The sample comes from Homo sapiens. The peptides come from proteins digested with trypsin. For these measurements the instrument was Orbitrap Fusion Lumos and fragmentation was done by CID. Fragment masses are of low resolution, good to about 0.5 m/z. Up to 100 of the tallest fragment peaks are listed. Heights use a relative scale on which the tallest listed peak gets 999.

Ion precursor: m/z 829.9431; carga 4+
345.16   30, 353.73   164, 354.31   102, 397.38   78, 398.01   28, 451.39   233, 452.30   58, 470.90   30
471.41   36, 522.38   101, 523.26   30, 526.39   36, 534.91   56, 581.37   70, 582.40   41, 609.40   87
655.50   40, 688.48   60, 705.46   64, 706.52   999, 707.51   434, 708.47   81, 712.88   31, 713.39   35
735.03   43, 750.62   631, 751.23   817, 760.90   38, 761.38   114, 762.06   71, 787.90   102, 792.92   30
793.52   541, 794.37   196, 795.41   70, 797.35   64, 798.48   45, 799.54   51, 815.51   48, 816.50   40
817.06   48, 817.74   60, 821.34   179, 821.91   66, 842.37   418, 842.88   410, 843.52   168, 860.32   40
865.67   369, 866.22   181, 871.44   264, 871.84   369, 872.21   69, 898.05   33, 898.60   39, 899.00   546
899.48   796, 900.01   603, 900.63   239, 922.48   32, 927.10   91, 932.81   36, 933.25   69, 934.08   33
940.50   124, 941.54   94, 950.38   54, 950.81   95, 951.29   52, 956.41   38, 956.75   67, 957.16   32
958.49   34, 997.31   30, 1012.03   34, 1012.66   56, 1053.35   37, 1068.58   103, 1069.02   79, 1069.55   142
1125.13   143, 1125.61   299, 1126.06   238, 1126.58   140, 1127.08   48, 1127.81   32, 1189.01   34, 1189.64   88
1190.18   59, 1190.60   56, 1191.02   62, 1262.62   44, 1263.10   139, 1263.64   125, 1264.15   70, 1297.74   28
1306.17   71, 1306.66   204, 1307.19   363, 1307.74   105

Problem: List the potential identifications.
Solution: (+304.21)-K(+304.21)ENC(+57.02)PAC(+57.02)SQLPQNIQFSPSAK(+304.21) 99%

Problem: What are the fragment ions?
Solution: 353.73 y4^2+, 451.39 y1, 452.30 y1 isotope, 522.38 y2, 523.26 y2 isotope, 609.40 y3, 688.48 y4-H2O, 706.52 y4, 707.51 y4 isotope, 761.38 y11^2+, 793.52 y5, 794.37 y5 isotope, 817.74 y12^2+, 842.37 b9^2+, 899.00 b10^2+, 940.50 y6, 941.54 y6 isotope, 1068.58 y7 or b13^2+, 1125.13 b14^2+, 1263.10 b16^2+, 1306.66 b17^2+

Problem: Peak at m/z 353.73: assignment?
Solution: Ion y4^2+ is the peak at m/z 353.73: the last 4 residues (PSAK), charge 2+.